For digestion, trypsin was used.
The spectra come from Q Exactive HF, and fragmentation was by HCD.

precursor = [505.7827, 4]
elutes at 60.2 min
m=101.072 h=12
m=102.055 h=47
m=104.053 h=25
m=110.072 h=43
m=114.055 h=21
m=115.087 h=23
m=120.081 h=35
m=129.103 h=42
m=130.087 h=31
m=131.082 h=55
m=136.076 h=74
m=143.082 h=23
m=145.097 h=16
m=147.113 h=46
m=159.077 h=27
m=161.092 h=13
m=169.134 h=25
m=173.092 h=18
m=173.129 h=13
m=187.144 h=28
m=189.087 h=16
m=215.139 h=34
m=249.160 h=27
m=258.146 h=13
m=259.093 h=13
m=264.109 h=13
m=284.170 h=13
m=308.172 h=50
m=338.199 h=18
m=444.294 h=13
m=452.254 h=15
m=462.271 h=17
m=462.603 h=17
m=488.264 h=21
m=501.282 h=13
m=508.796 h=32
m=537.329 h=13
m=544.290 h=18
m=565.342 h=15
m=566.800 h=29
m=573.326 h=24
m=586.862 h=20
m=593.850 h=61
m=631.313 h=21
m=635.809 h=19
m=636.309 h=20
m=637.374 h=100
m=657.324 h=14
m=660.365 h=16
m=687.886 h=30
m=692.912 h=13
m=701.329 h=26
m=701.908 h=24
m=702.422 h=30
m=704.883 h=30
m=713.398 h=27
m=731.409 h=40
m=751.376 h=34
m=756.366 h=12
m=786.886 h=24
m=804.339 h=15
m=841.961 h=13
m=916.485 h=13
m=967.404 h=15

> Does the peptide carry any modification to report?
No reportable modification.

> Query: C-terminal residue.
Lysine, K.

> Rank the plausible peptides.
LTSGSLSTSGILLDSERRK, probability 99%

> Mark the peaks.
m/z 102.055: Imm-E
m/z 129.103: y1-H2O+
m/z 130.087: y1-NH3+
m/z 147.113: y1+
m/z 187.144: a2+
m/z 215.139: b2+
m/z 258.146: internal GSL
m/z 338.199: y5++
m/z 452.254: y7++
m/z 501.282: precursor-H2O++++
m/z 508.796: y8++
m/z 565.342: y9++
m/z 593.850: y10++
m/z 687.886: y12++
m/z 731.409: y13++

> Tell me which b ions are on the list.
b2.

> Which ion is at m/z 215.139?
That peak, m/z 215.139, is b2+: the first 2 residues (LT), charge 1+.

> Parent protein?
DENN domain-containing protein 5A (Dennd5a, Q6PAL8), residues 832 to 850.

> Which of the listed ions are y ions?
y1, y5, y7, y8, y9, y10, y12 and y13.